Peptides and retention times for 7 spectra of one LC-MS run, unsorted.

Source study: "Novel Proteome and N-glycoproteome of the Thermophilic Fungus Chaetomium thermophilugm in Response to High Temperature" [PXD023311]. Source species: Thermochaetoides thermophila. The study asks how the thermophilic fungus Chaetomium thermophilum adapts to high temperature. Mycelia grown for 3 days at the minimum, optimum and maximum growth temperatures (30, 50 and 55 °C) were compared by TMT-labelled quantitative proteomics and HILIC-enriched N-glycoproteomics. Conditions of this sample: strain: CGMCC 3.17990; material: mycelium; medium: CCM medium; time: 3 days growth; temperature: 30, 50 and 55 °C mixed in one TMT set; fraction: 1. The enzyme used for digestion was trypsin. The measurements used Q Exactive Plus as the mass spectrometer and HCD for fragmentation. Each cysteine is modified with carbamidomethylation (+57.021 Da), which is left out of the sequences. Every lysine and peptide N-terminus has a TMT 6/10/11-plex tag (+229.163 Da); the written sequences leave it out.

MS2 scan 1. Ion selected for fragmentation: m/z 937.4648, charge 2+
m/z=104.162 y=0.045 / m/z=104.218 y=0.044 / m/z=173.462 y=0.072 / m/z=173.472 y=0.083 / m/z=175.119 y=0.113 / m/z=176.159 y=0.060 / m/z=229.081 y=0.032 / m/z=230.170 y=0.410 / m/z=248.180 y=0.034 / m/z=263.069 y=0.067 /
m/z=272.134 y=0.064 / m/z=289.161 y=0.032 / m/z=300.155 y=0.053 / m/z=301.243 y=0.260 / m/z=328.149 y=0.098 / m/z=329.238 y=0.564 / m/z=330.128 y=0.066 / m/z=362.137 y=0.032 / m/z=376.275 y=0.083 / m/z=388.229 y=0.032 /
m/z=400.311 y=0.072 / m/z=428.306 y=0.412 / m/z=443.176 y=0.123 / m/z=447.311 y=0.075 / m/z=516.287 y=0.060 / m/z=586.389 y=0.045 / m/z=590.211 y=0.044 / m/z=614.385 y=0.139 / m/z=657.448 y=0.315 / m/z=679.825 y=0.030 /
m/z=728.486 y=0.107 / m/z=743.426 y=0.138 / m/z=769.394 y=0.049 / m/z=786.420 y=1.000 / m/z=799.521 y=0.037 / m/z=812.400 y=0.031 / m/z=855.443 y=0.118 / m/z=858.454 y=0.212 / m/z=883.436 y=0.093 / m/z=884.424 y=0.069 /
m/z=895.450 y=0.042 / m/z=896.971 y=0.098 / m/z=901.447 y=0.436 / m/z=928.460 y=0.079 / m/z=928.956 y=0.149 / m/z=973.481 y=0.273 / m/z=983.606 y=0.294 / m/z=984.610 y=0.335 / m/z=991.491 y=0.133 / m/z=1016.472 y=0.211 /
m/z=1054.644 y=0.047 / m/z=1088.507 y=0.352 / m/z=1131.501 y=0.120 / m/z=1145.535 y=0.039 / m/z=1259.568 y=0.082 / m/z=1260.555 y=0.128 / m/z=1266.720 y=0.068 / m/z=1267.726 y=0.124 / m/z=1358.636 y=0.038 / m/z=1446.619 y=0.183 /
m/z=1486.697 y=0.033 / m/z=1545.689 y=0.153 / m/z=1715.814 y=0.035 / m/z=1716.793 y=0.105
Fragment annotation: y7 786.420, b1 329.238, y8 901.447, b2 428.306, tag ion 230.170, b7 1088.507, b6 973.481, a1 301.243, b5 858.454, y9 1016.472, y12 1446.619, y13 1545.689, parent-17^2 928.956, b3 614.385, b4 743.426, y10 1131.501, y1 175.119, b9 1259.568, parent-18^2 928.460, a2 400.311, y8-17 884.424, y2-17 272.134, y4 516.287, y7-17 769.394, a3 586.389, b8 1145.535, b10 1358.636, b11 1486.697, y3 388.229, y2 289.161
First choice: VVWEDDN[Deamidated]GNVQVNR
Posterior probability: 0.99
Also possible: -
Retention time: 20.6 min

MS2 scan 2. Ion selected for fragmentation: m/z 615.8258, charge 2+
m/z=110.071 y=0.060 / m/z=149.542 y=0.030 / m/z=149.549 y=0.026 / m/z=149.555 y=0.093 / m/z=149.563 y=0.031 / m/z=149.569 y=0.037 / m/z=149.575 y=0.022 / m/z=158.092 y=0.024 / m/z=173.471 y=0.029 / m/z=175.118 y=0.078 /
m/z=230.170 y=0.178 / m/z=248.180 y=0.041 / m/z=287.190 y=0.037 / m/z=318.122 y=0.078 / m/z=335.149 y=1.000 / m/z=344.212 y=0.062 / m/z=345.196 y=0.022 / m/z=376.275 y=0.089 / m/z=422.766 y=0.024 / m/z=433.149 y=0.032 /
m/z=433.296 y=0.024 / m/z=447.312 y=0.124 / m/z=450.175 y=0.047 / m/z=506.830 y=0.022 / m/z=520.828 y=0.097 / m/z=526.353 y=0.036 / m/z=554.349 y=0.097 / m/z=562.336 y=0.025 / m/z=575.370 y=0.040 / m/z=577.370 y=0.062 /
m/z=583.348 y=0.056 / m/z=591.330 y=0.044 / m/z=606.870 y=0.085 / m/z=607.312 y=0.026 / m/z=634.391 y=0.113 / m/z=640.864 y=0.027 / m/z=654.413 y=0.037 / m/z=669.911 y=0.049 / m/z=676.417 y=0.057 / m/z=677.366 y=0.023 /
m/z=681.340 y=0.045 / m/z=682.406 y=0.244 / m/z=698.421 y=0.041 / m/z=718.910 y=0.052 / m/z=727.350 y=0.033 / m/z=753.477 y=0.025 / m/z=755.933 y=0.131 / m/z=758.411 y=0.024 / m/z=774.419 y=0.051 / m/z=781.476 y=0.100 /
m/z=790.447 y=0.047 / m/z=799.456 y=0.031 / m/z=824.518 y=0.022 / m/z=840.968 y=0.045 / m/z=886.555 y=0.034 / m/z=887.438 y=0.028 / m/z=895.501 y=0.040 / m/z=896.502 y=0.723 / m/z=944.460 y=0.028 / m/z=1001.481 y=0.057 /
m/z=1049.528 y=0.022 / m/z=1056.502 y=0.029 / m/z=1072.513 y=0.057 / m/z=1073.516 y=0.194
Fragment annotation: y2 335.149, b7 896.502, b5 682.406, tag ion 230.170, b6 781.476, b4 554.349, y1 175.118, y2-17 318.122, b2 344.212, y3 450.175, b1 287.190, a5 654.413, a4 526.353, y3-17 433.149, y8 944.460, y7 887.438, parent-17^2 607.312, a6 753.477, y1-17 158.092
First choice: GGPLQVN[Deamidated]CR
Posterior probability: 0.99
Also possible: -
Retention time: 13.4 min

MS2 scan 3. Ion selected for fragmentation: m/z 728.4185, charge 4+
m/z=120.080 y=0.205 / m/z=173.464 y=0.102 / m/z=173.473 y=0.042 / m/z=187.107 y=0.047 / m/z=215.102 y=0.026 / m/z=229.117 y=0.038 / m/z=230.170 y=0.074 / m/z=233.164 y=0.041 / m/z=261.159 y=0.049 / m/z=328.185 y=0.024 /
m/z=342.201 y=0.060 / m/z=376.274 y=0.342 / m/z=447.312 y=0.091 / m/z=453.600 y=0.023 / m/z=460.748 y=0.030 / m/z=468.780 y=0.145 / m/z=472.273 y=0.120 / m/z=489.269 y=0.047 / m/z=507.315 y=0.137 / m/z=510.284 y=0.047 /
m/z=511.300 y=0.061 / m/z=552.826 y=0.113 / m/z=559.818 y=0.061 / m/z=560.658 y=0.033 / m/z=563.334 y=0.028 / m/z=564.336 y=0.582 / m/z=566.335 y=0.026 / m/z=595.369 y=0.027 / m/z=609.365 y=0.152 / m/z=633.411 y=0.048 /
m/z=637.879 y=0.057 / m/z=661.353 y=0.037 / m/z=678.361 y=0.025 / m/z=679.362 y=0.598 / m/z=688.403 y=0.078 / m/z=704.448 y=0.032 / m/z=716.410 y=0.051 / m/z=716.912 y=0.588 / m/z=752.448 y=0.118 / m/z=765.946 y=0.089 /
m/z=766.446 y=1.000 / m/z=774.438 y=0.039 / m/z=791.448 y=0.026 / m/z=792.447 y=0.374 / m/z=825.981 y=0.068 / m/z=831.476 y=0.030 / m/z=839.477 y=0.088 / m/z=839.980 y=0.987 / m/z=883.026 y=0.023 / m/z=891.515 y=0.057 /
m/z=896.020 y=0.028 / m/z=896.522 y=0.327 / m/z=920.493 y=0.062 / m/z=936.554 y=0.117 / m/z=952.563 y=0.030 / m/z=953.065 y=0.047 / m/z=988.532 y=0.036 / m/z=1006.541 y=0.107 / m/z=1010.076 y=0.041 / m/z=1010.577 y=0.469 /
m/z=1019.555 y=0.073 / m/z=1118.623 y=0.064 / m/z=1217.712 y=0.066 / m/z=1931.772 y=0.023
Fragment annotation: b11^2 766.446, b12^2 839.980, y4 679.362, b10^2 716.912, y3 564.336, b15^2 1010.577, y5 792.447, y1 376.274, b13^2 896.522, Imm-F 120.080, b7^2 609.365, b4^2 468.780, y2 507.315, b4 936.554, b6^2 552.826, y7 1006.541, b9^2 688.403, tag ion 230.170, internal LLD 342.201, b8^2 637.879, y6 891.515, internal FL 261.159, internal DV-28 187.107, b14^2 953.065, internal FLLD 489.269, internal FL-28 233.164, internal LD 229.117, y4-18 661.353, y7-18 988.532, internal DV 215.102, internal LDV 328.185
First choice: SFKDPAIGTGVFLLDVLN[Deamidated]GMK
Posterior probability: 0.99
Also possible: -
Retention time: 37.1 min

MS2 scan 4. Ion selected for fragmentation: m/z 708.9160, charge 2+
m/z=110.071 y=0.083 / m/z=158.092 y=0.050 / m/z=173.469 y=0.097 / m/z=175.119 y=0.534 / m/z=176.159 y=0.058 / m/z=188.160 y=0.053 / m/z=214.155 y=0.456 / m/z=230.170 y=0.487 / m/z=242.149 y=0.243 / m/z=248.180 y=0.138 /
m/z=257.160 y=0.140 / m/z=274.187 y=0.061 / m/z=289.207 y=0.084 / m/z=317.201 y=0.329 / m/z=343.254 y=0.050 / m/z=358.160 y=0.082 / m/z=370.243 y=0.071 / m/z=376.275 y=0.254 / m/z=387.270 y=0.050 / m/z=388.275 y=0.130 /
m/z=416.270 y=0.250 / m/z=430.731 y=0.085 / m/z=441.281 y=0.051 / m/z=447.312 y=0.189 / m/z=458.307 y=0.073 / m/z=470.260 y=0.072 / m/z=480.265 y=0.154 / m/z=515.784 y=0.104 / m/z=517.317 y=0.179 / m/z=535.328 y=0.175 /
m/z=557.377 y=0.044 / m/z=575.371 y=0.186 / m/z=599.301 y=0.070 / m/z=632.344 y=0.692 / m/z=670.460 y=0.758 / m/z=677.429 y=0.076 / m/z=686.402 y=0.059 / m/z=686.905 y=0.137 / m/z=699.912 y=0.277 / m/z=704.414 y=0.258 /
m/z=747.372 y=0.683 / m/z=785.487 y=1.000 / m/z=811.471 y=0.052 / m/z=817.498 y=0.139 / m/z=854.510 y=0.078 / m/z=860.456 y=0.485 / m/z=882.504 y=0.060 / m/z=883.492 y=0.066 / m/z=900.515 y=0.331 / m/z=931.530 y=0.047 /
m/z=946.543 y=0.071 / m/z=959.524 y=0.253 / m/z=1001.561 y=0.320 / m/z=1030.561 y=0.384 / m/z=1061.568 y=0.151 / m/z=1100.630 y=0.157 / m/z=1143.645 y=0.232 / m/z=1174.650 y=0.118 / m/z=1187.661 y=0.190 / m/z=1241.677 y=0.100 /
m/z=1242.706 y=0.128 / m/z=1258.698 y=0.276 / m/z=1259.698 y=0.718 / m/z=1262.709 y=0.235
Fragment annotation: y7 785.487, y6 670.460, b4 632.344, b5 747.372, y1 175.119, tag ion 230.170, b6 860.456, b8 1030.561, y8 900.515, b1 317.201, y9 1001.561, parent-18^2 699.912, b7 959.524, b2 416.270, b9 1143.645, b3 517.317, y10 1100.630, y2-17 257.160, a2 388.275, b10 1242.706, a1 289.207, y4 458.307, y3-17 370.243, y8-17 883.492, y2 274.187, y8-18 882.504, y4-17 441.281, y3 387.270, y1-17 158.092, a7 931.530, y5 557.377
First choice: SVTN[Deamidated]DLVALVR
Posterior probability: 0.99
Also possible: -
Retention time: 26.0 min

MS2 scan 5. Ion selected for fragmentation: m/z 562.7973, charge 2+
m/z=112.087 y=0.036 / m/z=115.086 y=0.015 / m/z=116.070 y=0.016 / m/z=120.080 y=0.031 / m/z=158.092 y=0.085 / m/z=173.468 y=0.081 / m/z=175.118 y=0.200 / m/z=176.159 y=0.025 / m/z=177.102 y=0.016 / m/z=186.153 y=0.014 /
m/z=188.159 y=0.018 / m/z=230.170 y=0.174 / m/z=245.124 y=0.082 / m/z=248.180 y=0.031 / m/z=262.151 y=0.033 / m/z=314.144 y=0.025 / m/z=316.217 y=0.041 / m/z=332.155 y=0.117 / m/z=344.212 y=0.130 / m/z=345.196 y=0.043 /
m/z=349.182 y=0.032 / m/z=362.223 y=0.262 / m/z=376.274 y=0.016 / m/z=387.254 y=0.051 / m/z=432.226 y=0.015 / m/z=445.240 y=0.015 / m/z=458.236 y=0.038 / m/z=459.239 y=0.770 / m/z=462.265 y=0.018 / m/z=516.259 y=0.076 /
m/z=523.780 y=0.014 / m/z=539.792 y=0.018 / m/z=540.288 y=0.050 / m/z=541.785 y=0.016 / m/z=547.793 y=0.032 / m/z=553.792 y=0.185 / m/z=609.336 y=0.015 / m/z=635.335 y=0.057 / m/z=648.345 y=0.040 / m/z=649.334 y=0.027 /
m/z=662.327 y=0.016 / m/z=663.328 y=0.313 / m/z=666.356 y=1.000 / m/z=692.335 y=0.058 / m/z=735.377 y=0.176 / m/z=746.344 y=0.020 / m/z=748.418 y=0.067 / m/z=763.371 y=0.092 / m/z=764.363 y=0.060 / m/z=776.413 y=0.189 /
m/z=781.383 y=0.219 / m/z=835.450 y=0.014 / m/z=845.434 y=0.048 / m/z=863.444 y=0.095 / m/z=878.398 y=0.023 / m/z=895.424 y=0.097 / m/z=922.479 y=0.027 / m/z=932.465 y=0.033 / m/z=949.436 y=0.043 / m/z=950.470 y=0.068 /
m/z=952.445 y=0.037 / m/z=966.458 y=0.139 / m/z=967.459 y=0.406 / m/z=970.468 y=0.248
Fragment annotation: y6 666.356, b2 459.239, b4 663.328, y7 781.383, y1 175.118, b5 776.413, parent-18^2 553.792, tag ion 230.170, b1 344.212, y3-17 332.155, b6 863.444, y7-18 763.371, y1-17 158.092, y2-17 245.124, b3 516.259, b7 950.470, a5 748.418, a4 635.335, b6-18 845.434, a1 316.217, y6-18 648.345, Imm-R-17 112.087, b7-18 932.465, y2 262.151, y3 349.182, Imm-F 120.080, a7 922.479, y6-17 649.334, y4 462.265, y5 609.336, y4-17 445.240, a6 835.450
First choice: NN[Deamidated]GFISSR
Posterior probability: 0.99
Also possible: -
Retention time: 13.7 min

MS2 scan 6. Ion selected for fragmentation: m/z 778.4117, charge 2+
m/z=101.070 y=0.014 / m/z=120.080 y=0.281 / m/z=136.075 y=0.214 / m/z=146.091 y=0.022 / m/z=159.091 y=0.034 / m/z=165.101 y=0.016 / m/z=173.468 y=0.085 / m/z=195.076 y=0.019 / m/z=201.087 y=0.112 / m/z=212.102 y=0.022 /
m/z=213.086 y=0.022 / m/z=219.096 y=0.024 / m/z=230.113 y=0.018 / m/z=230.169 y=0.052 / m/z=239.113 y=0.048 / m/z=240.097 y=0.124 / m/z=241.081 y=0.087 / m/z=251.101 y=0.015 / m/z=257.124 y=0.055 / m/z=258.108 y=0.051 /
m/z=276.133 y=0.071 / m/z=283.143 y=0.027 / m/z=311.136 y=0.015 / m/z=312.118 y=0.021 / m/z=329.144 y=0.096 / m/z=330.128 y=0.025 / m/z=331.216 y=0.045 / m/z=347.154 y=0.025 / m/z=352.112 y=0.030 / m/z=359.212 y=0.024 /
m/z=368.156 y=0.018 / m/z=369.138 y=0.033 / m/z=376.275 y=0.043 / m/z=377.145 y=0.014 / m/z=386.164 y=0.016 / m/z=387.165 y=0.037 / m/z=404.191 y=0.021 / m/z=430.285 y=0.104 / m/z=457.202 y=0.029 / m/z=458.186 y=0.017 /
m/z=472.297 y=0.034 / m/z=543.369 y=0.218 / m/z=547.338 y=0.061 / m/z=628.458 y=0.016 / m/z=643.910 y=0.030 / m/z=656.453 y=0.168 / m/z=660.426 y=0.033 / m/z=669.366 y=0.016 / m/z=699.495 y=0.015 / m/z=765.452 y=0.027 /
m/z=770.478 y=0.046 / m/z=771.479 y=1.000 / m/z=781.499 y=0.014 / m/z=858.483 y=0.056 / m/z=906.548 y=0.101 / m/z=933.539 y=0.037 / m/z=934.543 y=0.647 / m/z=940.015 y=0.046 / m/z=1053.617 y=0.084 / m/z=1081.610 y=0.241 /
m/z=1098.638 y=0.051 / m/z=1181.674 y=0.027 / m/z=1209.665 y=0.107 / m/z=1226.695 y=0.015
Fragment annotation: b5 771.479, b6 934.543, Imm-F 120.080, b7 1081.610, b3 543.369, Imm-Y 136.075, b4 656.453, internal QE-18 240.097, y2-18 201.087, b8 1209.665, b2 430.285, a6 906.548, y3-18 329.144, a7 1053.617, internal FQ 276.133, internal QQ 257.124, tag ion 230.169, internal QE 258.108, b1 331.216, y4-18 457.202, internal YF-28 283.143, a8 1181.674, y3 347.154, y3-17 330.128, y2 219.096, internal FQQ 404.191, internal QQE-18 368.156, internal QE-28 230.113, y4-17 458.186, internal QQE 386.164, a4 628.458, internal YF 311.136, Imm-Q 101.070
First choice: TVLLN[Deamidated]YFQQEA
Posterior probability: 0.99
Also possible: -
Retention time: 34.4 min

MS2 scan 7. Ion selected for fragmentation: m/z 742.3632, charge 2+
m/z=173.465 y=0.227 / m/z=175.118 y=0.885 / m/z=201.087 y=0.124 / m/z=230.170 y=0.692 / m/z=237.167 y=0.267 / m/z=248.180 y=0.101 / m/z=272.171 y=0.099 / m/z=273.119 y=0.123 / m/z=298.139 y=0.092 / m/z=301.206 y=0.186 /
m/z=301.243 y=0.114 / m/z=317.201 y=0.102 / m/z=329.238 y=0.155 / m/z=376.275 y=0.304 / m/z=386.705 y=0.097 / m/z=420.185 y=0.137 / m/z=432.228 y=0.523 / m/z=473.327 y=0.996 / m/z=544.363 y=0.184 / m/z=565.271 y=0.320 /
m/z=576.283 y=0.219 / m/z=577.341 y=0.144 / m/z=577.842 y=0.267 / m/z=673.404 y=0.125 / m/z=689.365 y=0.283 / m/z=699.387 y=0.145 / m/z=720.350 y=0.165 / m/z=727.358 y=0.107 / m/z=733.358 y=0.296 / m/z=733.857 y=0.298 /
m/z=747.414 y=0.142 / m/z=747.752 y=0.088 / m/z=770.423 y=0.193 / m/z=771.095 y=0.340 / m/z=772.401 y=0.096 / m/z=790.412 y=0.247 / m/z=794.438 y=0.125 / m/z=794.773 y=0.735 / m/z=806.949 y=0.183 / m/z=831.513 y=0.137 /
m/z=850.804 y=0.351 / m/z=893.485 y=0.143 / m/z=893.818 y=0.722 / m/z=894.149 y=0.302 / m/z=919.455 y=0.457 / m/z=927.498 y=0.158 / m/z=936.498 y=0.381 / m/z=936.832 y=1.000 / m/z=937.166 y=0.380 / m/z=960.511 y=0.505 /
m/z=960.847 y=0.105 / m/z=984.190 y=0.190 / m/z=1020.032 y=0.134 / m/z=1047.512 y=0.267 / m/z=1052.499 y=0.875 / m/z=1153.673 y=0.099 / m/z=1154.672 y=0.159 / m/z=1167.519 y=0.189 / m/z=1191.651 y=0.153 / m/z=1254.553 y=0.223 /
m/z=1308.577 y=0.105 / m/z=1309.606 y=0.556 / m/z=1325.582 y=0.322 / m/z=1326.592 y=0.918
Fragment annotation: y1 175.118, y9 1052.499, tag ion 230.170, b10 1309.606, b2 432.228, b7 919.455, y4 565.271, parent-17^2 733.857, parent-18^2 733.358, b5 689.365, b8 1047.512, b6 790.412, b4 576.283, y10 1167.519, y3-17 420.185, y2-17 273.119, b1 317.201, b6-18 772.401
First choice: SDGSLTEQFDR
Posterior probability: 0.99
Also possible: -
Retention time: 17.2 min